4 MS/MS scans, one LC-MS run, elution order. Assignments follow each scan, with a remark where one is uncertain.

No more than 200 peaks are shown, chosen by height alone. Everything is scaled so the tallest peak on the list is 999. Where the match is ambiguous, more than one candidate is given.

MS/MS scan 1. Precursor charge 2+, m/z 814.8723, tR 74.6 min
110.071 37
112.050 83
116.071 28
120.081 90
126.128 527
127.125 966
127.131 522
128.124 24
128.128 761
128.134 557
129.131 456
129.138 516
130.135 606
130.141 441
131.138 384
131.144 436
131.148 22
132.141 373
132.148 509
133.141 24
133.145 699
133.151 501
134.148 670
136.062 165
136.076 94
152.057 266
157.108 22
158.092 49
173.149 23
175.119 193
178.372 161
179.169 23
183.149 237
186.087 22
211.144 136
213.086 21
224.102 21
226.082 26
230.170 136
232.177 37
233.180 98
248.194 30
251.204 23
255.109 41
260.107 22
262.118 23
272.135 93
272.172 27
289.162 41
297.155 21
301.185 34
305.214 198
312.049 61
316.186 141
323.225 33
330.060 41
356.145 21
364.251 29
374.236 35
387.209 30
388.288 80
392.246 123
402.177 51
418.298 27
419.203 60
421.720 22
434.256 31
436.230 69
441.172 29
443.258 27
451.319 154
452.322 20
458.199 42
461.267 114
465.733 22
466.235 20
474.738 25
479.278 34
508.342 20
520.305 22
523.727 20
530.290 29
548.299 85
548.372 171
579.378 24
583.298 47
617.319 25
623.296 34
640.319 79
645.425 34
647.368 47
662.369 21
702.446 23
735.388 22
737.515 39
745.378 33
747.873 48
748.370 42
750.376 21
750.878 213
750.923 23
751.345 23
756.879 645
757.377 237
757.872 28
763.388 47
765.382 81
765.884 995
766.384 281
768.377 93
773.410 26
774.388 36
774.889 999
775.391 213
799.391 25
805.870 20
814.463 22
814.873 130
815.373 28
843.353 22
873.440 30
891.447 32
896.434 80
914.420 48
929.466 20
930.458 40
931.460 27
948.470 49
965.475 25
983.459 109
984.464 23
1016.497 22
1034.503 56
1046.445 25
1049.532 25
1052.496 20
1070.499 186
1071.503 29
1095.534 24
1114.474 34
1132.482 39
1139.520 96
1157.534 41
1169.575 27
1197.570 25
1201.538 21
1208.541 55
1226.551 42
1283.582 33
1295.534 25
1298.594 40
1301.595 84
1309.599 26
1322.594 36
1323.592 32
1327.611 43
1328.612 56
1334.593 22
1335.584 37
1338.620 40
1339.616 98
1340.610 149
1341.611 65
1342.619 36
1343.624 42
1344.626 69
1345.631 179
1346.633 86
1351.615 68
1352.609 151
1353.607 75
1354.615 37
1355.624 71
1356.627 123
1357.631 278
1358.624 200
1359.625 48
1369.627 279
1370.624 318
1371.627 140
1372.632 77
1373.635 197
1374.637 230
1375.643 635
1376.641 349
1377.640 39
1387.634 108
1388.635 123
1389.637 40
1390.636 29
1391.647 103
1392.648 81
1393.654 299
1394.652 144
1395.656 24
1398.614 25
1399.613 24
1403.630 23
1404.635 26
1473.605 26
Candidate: [TMTpro]-SS[Phospho]SSQQGFFNR (prob. 0.45); [TMTpro]-SSS[Phospho]SQQGFFNR (prob. 0.30); [TMTpro]-S[Phospho]SSSQQGFFNR (prob. 0.20)
Protein: Protein FAM241B (Fam241b, Q9D882)
Residues: 26-36
Assigned peaks for the first candidate: 175.119 is y1, 289.162 is y2, 436.230 is y3, 583.298 is y4, 640.319 is y5, 768.377 is y6, 896.434 is y7, 983.459 is y8, 1070.499 is y9, 392.246 is b1, 1046.445 is b7, 157.108 is y1-H2O, 158.092 is y1-NH3, 272.135 is y2-NH3, 419.203 is y3-NH3, 623.296 is y5-NH3, 751.345 is y6-NH3, 1052.496 is y9-H2O, 1139.520 is y10-H3PO4, 461.267 is b2-H3PO4, 548.299 is b3-H3PO4, 763.388 is b5-H3PO4, 843.353 is b5-H2O, 891.447 is b6-H3PO4, 948.470 is b7-H3PO4, 1095.534 is b8-H3PO4, 364.251 is a1, 765.884 is p-H3PO4++, 805.870 is p-H2O++, 814.873 is p++, 120.081 is immonium F, 305.214 is cleaved tag, 126.128 is tag reporter, 127.125 is tag reporter, 127.131 is tag reporter, 128.124 is tag reporter, 128.128 is tag reporter, 128.134 is tag reporter, 129.131 is tag reporter, 129.138 is tag reporter, 130.135 is tag reporter, 130.141 is tag reporter, 131.138 is tag reporter, 131.144 is tag reporter, 131.148 is tag reporter, 132.141 is tag reporter, 132.148 is tag reporter, 133.141 is tag reporter, 133.145 is tag reporter, 133.151 is tag reporter, 134.148 is tag reporter, 766.384 is p-H3PO4++ M+1, 815.373 is p++ M+1, 984.464 is y8 M+1, 1071.503 is y9 M+1

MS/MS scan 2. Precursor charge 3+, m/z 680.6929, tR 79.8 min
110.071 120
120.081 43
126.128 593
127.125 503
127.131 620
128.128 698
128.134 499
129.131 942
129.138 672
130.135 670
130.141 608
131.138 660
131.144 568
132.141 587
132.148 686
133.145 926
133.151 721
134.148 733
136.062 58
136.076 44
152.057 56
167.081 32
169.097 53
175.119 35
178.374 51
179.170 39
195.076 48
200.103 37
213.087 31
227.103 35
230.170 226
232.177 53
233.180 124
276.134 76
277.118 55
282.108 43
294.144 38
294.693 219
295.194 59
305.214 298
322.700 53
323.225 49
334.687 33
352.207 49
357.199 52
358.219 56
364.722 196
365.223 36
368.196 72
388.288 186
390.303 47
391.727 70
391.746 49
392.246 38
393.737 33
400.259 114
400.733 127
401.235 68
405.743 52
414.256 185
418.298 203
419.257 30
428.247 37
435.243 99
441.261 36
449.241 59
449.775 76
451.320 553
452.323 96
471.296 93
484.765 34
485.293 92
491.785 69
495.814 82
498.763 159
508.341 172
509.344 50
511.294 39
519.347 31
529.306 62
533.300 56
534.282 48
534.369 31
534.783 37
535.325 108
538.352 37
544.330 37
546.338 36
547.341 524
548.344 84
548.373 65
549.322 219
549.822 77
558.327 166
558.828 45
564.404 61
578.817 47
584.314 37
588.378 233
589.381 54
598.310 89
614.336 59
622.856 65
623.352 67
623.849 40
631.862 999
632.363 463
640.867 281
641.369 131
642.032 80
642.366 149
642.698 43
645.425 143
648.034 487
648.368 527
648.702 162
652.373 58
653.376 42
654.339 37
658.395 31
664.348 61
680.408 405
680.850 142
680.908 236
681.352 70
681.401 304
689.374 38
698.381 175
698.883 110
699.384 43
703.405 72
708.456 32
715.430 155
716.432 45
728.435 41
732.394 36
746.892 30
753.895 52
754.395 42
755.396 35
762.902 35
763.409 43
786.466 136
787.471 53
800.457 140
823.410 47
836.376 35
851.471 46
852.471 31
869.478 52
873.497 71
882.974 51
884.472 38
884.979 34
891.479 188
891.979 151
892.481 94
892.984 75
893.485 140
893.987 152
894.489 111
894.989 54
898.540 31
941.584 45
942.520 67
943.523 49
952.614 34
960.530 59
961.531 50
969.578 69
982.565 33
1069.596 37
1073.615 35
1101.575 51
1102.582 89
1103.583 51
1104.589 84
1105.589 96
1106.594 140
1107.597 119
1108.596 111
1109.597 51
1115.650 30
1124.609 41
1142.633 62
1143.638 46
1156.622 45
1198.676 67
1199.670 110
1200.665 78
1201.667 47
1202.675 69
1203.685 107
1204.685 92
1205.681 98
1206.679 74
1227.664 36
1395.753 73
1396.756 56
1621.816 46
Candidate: [TMTpro]-LEPAASSLS[Phospho]PDHK[TMTpro] (prob. 0.99)
Calculated monoisotopic mass: 2039.0586 Da
Mass error: -0.8 ppm
Bond coverage: 11 of 12
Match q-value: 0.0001
Protein: PALM2-AKAP2 fusion protein (Pakap, O54931)
Residues: 183-195
Stretches of unproven order: P3-A4
Assigned peaks: 451.320 is y1, 588.378 is y2, 294.693 is y2++, 703.405 is y3, 352.207 is y3++, 800.457 is y4, 400.733 is y4++, 418.298 is b1, 547.341 is b2, 715.430 is b4, 786.466 is b5, 873.497 is b6, 960.530 is b7, 1073.615 is b8, 391.727 is y4-H2O++, 869.478 is y5-H3PO4, 435.243 is y5-H3PO4++, 982.565 is y6-H3PO4, 491.785 is y6-H3PO4++, 1069.596 is y7-H3PO4, 1156.622 is y8-H3PO4, 578.817 is y8-H3PO4++, 1227.664 is y9-H3PO4, 614.336 is y9-H3PO4++, 1395.753 is y11-H3PO4, 698.381 is y11-H3PO4++, 762.902 is y12-H3PO4++, 942.520 is b7-H2O, 1142.633 is b9-H3PO4, 390.303 is a1, 519.347 is a2, 648.034 is p-H3PO4+++, 110.071 is immonium H, 305.214 is cleaved tag, 126.128 is tag reporter, 127.125 is tag reporter, 127.131 is tag reporter, 128.128 is tag reporter, 128.134 is tag reporter, 129.131 is tag reporter, 129.138 is tag reporter, 130.135 is tag reporter, 130.141 is tag reporter, 131.138 is tag reporter, 131.144 is tag reporter, 132.141 is tag reporter, 132.148 is tag reporter, 133.145 is tag reporter, 133.151 is tag reporter, 134.148 is tag reporter, 295.194 is y2++ M+1, 401.235 is y4++ M+1, 452.323 is y1 M+1, 548.344 is b2 M+1, 589.381 is y2 M+1, 648.368 is p-H3PO4+++ M+1, 648.702 is p-H3PO4+++ M+2, 698.883 is y11-H3PO4++ M+1, 699.384 is y11-H3PO4++ M+2, 716.432 is b4 M+1, 763.409 is y12-H3PO4++ M+1, 787.471 is b5 M+1, 943.523 is b7-H2O M+1, 961.531 is b7 M+1, 1143.638 is b9-H3PO4 M+1, 1396.756 is y11-H3PO4 M+1

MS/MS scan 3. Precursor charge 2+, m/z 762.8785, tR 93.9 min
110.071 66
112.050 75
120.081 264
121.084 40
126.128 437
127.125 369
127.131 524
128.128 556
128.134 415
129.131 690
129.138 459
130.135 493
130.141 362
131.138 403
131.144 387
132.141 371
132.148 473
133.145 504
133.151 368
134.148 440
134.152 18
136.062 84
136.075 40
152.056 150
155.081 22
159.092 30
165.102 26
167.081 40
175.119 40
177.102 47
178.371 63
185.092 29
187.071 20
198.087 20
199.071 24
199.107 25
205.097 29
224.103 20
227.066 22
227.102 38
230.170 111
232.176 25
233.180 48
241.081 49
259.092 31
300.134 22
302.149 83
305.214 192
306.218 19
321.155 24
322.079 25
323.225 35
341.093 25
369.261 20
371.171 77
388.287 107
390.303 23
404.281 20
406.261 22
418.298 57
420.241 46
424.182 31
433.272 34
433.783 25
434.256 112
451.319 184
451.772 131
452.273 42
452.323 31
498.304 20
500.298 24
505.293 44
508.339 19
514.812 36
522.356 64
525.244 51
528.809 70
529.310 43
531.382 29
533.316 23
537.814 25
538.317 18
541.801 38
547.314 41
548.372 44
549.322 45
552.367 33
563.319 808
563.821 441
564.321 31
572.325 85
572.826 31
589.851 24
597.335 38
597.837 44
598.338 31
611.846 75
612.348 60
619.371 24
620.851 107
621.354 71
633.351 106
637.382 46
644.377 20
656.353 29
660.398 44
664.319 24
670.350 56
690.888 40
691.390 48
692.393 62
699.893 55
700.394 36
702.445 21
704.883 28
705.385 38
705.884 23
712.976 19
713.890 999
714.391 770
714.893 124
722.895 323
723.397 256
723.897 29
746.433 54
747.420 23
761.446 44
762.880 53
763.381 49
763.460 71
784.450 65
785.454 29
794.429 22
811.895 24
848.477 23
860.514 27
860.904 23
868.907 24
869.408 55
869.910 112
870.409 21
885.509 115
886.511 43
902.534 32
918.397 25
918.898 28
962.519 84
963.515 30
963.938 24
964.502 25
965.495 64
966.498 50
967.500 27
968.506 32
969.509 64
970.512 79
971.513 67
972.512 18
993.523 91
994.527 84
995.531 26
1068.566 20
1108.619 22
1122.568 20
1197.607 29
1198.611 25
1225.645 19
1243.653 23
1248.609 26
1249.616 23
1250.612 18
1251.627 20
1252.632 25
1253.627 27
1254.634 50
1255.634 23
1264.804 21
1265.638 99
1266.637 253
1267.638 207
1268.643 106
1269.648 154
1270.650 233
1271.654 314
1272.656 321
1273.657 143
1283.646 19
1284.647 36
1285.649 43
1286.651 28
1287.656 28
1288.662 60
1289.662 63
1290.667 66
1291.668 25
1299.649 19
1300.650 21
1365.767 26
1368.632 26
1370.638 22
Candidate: [TMTpro]-EAQLRPGS[Phospho]PW (prob. 0.99)
Calculated monoisotopic mass: 1523.7458 Da
Mass error: -2.2 ppm
Bond coverage: 9 of 9
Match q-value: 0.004
Protein: Trafficking protein, kinesin binding 1 (Trak1, A0A1B0GRP1)
Residues: 551-560
Stretches of unproven order: none
Assigned peaks: 205.097 is y1, 302.149 is y2, 434.256 is b1, 505.293 is b2, 633.351 is b3, 746.433 is b4, 902.534 is b5, 451.772 is b5++, 500.298 is b6++, 528.809 is b7++, 371.171 is y3-H3PO4, 525.244 is y5-H3PO4, 794.429 is y7-H3PO4, 993.523 is y9-H3PO4, 885.509 is b5-NH3, 563.319 is b8-H3PO4++, 611.846 is b9-H3PO4++, 406.261 is a1, 713.890 is p-H3PO4++, 762.880 is p++, 322.079 is int. PGS[Phospho], 159.092 is immonium W, 305.214 is cleaved tag, 126.128 is tag reporter, 127.125 is tag reporter, 127.131 is tag reporter, 128.128 is tag reporter, 128.134 is tag reporter, 129.131 is tag reporter, 129.138 is tag reporter, 130.135 is tag reporter, 130.141 is tag reporter, 131.138 is tag reporter, 131.144 is tag reporter, 132.141 is tag reporter, 132.148 is tag reporter, 133.145 is tag reporter, 133.151 is tag reporter, 134.148 is tag reporter, 134.152 is tag reporter, 306.218 is cleaved tag M+1, 452.273 is b5++ M+1, 529.310 is b7++ M+1, 563.821 is b8-H3PO4++ M+1, 564.321 is b8-H3PO4++ M+2, 612.348 is b9-H3PO4++ M+1, 714.391 is p-H3PO4++ M+1, 714.893 is p-H3PO4++ M+2, 763.381 is p++ M+1, 886.511 is b5-NH3 M+1, 994.527 is y9-H3PO4 M+1, 995.531 is y9-H3PO4 M+2

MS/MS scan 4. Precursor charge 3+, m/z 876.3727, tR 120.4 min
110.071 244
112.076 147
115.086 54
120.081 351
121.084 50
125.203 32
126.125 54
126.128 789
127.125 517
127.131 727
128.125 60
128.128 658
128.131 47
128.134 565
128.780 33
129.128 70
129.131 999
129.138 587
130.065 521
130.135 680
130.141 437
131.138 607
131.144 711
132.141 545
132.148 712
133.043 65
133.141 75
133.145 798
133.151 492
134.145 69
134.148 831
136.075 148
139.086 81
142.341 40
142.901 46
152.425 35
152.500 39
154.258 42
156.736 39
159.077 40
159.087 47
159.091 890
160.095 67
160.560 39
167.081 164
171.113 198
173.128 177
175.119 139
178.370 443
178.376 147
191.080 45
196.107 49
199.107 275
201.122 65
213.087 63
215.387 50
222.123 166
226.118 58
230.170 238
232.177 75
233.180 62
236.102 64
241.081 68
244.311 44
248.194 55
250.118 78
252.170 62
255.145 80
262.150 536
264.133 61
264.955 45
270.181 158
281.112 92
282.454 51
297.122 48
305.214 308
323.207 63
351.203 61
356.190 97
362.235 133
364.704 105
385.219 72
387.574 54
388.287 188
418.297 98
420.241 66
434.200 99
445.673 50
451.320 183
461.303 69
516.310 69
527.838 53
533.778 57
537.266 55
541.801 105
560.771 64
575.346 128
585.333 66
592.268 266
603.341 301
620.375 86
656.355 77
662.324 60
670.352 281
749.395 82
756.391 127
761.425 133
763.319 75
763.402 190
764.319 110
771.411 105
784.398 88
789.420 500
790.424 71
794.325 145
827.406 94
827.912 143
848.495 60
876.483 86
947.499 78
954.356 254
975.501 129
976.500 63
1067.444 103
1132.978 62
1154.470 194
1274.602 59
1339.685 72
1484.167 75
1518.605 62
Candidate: [TMTpro]-GPGSWWTS[Phospho]TESLC[Carbamidomethyl]SDASGDSR (prob. 0.60); [TMTpro]-GPGSWWT[Phospho]STESLC[Carbamidomethyl]SDASGDSR (prob. 0.20); [TMTpro]-GPGSWWTST[Phospho]ESLC[Carbamidomethyl]SDASGDSR (prob. 0.20)
Protein: KN motif and ankyrin repeat domain-containing protein 2 (Kank2, Q8BX02)
Residues: 76-96
Assigned peaks for the first candidate: 175.119 is y1, 262.150 is y2, 434.200 is y4, 592.268 is y6, 794.325 is y8, 954.356 is y9, 1067.444 is y10, 1154.470 is y11, 362.235 is b1, 516.310 is b3, 603.341 is b4, 789.420 is b5, 975.501 is b6, 585.333 is b4-H2O, 771.411 is b5-H2O, 575.346 is a4, 761.425 is a5, 947.499 is a6, 133.043 is immonium C(cam), 159.091 is immonium W, 305.214 is cleaved tag, 126.125 is tag reporter, 126.128 is tag reporter, 127.125 is tag reporter, 127.131 is tag reporter, 128.125 is tag reporter, 128.128 is tag reporter, 128.131 is tag reporter, 128.134 is tag reporter, 129.128 is tag reporter, 129.131 is tag reporter, 129.138 is tag reporter, 130.135 is tag reporter, 130.141 is tag reporter, 131.138 is tag reporter, 131.144 is tag reporter, 132.141 is tag reporter, 132.148 is tag reporter, 133.141 is tag reporter, 133.145 is tag reporter, 133.151 is tag reporter, 134.145 is tag reporter, 134.148 is tag reporter, 160.095 is immonium W M+1, 790.424 is b5 M+1, 976.500 is b6 M+1

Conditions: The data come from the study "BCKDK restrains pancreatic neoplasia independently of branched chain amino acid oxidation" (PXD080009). Taxon: Mus musculus. Pancreas ground under liquid nitrogen, lysed with SDC, S-trap tryptic digestion, TMTpro 16-plex labelling, Fe-NTA phosphopeptide enrichment, nanoLC Orbitrap Fusion Lumos with FAIMS, DDA hrMS2. Protein digestion was performed with trypsin. Setup: Orbitrap Fusion Lumos, HCD.